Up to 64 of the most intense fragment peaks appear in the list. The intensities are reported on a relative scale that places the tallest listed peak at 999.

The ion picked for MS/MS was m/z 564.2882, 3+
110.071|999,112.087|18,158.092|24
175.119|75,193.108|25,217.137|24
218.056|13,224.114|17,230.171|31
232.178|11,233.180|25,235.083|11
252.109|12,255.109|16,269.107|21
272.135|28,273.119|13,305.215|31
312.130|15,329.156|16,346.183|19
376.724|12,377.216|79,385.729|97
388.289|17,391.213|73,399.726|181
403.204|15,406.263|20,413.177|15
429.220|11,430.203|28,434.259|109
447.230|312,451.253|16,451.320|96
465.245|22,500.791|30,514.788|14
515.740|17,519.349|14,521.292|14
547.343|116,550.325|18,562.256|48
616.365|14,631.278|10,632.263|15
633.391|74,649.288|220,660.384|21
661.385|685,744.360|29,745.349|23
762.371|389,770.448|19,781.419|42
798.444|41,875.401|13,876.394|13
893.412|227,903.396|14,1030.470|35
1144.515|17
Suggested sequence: (tmtpro)-ELNHMLSDTGNR, 99%
Modifications: a TMTpro tag on the N-terminus
Formula: C63[13C]7H116N20[15N]2O24S
Matched intensity: 86%
Cleavages seen: 10 of 11
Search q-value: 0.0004
Taxon: Homo sapiens
Order not fixed by the main ion series: G10-N11
Fragment matches: 175.119 -> y1+, 346.183 -> y3+, 447.230 -> y4+, 562.256 -> y5+, 649.288 -> y6+, 762.371 -> y7+, 893.412 -> y8+, 1030.470 -> y9+, 515.740 -> y9++, 1144.515 -> y10+, 434.259 -> b1+, 547.343 -> b2+, 661.385 -> b3+, 798.444 -> b4+, 399.726 -> b4++, 465.245 -> b5++, 158.092 -> y1-NH3+, 272.135 -> y2-NH3+, 329.156 -> y3-NH3+, 429.220 -> y4-H2O+, 430.203 -> y4-NH3+, 273.119 -> y5-NH3++, 631.278 -> y6-H2O+, 632.263 -> y6-NH3+, 744.360 -> y7-H2O+, 745.349 -> y7-NH3+, 875.401 -> y8-H2O+, 876.394 -> y8-NH3+, 781.419 -> b4-NH3+, 391.213 -> b4-NH3++, 406.263 -> a1+, 519.349 -> a2+, 633.391 -> a3+, 770.448 -> a4+, 224.114 -> int(NH-CO), 252.109 -> int(NH), 269.107 -> int(HM), 110.071 -> immonium H, 112.087 -> immonium R-NH3, 305.215 -> intact tag

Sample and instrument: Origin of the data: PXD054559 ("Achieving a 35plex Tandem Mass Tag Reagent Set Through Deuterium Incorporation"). The biological source of the sample is Homo sapiens. Experimental condition: material: cells. For digestion, trypsin was used. Peptide fragmentation: HCD.